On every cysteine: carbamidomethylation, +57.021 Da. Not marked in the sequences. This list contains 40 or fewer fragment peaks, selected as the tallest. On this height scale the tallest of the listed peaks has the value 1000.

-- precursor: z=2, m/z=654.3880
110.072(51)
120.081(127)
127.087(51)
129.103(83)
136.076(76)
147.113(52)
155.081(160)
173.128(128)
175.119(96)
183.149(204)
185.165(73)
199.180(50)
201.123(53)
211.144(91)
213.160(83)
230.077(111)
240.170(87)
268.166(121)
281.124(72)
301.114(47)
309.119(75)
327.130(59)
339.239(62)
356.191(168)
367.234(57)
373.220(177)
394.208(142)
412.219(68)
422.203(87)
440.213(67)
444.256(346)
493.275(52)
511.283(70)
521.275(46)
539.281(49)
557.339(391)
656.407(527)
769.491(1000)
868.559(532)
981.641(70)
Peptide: GDGPIVLVLAPTR, firm, 99%
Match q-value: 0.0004
From protein: ATP-dependent RNA helicase DBP2 (DASC09_062590, A0AAV5QVD8)
Peak assignments: 127.087 is int. GP-CO, 155.081 is int. GP, 175.119 is y1, 183.149 is int. PI-CO, 185.165 is int. IV-CO, 211.144 is int. PI, 213.160 is int. IV, 230.077 is b3, 268.166 is int. GPI, 309.119 is b4-H2O, 327.130 is b4, 356.191 is y3-NH3, 367.234 is int. GPIV, 373.220 is y3, 412.219 is a5, 422.203 is b5-H2O, 440.213 is b5, 444.256 is y4, 511.283 is a6, 521.275 is b6-H2O, 539.281 is b6, 557.339 is y5, 656.407 is y6, 769.491 is y7, 868.559 is y8, 981.641 is y9

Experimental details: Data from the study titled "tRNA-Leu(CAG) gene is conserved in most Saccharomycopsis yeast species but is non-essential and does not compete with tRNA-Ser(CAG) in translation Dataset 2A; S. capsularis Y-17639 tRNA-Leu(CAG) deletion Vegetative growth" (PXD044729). The sample is from Saccharomycopsis capsularis. Conditions of this sample: strain: NRRL Y-17639; genotype: tRNA-Leu(CAG) deletion; material: cells; medium: YPD agar; time: 3 days vegetative growth. Digested with trypsin. Source instrument: Q Exactive. Where isotope peaks gave a fragment's charge, it was converted to its singly charged m/z.